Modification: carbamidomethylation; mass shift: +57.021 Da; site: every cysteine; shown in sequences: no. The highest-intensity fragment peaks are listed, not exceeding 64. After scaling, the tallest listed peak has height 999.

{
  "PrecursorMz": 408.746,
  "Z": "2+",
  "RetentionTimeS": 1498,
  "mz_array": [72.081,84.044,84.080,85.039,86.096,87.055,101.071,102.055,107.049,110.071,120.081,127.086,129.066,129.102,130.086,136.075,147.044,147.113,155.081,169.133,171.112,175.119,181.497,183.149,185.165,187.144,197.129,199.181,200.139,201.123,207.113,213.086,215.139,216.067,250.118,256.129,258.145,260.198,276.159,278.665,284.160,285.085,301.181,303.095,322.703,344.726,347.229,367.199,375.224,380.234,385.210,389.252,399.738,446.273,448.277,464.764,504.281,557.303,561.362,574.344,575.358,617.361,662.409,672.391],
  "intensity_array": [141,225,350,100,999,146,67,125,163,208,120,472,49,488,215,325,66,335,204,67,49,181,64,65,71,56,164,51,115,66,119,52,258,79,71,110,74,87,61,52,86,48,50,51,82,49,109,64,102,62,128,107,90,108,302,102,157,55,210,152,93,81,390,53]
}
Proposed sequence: GPTITSIK, probability 0.99
Mods: none
Calculated mass: 815.4753 Da
Bond coverage: 7 of 7
Protein's organism: Toxoplasma gondii
Neutral mass: 815.477 Da
Stretches of unproven order: none
Peak labels:
imm. K-NH3 84.080
imm. L/I 86.096
a2 127.086
y1-H2O 129.102
y1-NH3 130.086
y1 147.113
b2 155.081
b3 256.129
y2 260.198
y6-H2O(2+) 322.703
y3 347.229
y7(2+) 380.234
prec-H2O(2+) 399.738
y4 448.277
y5 561.362
y6 662.409

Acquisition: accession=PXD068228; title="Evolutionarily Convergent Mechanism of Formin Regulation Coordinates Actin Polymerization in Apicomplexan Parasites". Material from Toxoplasma gondii ME49 was analysed. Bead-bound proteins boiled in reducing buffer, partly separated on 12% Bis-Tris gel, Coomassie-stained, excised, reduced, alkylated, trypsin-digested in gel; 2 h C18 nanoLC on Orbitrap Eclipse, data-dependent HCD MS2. The sample: strain: ME49; extract: in-gel tryptic digest. Proteins were subjected to digestion with trypsin. For these measurements the instrument was Orbitrap Eclipse.